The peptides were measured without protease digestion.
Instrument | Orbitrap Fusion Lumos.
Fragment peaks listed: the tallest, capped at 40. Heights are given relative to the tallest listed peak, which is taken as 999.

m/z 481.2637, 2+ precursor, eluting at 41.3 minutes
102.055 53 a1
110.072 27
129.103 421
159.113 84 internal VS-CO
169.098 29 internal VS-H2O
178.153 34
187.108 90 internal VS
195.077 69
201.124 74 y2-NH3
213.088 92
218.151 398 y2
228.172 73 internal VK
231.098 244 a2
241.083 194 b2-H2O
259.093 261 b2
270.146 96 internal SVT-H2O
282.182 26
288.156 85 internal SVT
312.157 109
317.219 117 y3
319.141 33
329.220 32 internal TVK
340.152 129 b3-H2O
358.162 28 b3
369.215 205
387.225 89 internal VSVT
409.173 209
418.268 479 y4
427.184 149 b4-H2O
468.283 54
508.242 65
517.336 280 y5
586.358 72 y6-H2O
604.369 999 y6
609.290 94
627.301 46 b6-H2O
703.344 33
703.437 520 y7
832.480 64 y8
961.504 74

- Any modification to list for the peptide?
  No modification to report.

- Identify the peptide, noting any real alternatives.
  EEVSVTVKA
Posterior probability: 99%

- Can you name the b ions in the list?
  b2 and b3.

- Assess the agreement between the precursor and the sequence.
  The theoretical value, m/z 481.2637, yields a relative error of +0.1 ppm.